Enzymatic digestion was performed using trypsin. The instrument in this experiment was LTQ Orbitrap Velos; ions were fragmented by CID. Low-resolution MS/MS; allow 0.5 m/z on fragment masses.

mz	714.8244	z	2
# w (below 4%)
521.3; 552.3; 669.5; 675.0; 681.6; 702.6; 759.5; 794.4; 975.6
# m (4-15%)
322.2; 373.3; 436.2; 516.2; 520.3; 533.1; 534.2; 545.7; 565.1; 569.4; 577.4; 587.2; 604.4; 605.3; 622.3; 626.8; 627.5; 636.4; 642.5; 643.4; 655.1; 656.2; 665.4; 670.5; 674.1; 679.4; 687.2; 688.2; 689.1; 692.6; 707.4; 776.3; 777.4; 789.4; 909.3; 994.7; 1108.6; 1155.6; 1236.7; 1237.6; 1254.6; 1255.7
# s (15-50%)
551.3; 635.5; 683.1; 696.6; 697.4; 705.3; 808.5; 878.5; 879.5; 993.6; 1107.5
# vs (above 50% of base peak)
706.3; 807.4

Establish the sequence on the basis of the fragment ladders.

The uncharged mass of the precursor at m/z 714.8244 (2+) is 1427.634 Da.

y ladder, starting at 19.018 for water plus a proton, read from the C-terminus:
y? 373.3: +354.3 = a gap that this step does not resolve
y? 520.3: +147.0 = perhaps F, or M(+15.99)
y? 635.5: +115.2 = D
y? 807.4: +171.9 = a mass that would fit A + T, or D + G
y? 878.5: +71.1 = A
y? 993.6: +115.1 = D
y? 1107.5: +113.9 = N
Beyond the last y ion, up to the whole peptide (MH+): 321.1 = a gap that this step does not resolve

The b series goes from the N-terminus, and its starting value is a proton (1.007):
b? 322.2: +321.2 = a gap that this step does not resolve
b? 436.2: +114.0 = N
b? 551.3: +115.1 = D
b? 622.3: +71.0 = A
b? 794.4: +172.1 = a mass that would fit A + T, or D + G
b? 909.3: +114.9 = D
b? 1155.6: +246.3 = a mass that would fit D + M, or F + V, or M(+15.99) + V
b? 1254.6: +99.0 = V
Last b ion to whole peptide (MH+, less water): 156.0 = R

b 1155.6 plus y 373.3 differs from the neutral mass plus two protons by 99.3 = V

Sequence with mass gaps: [321.2 Da]NDA[172.1 Da]D[147.0 Da]VVR.

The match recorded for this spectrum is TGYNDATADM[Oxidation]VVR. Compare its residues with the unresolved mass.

321.2 Da is TGY, whose residues add up to 321.132.
172.1 Da is TA, whose residues add up to 172.085.
147.0 Da is M[Oxidation], whose residues add up to 147.035.
Calculated mass 1427.635 Da; observed 1427.634 Da.

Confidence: 99%
Peak annotations:
| m/z | ion |
|---|---|
| 373.3 | y3 |
| 520.3 | y4 |
| 635.5 | y5 |
| 807.4 | y7 |
| 878.5 | y8 |
| 993.6 | y9 |
| 1107.5 | y10 |
| 322.2 | b3 |
| 436.2 | b4 |
| 551.3 | b5 |
| 622.3 | b6 |
| 794.4 | b8 |
| 909.3 | b9 |
| 1155.6 | b11 |
| 1254.6 | b12 |
| 789.4 | y7-18 |
| 975.6 | y9-18 |
| 534.2 | b5-17 |
| 604.4 | b6-18 |
| 605.3 | b6-17 |
| 705.3 | b7-18 |
| 776.3 | b8-18 |
| 1236.7 | b12-18 |
| 1237.6 | b12-17 |
| 521.3 | y4 isotope |
| 552.3 | b5 isotope |
| 636.4 | y5 isotope |
| 808.5 | y7 isotope |
| 879.5 | y8 isotope |
| 994.7 | y9 isotope |
| 1108.6 | y10 isotope |
| 1255.7 | b12 isotope |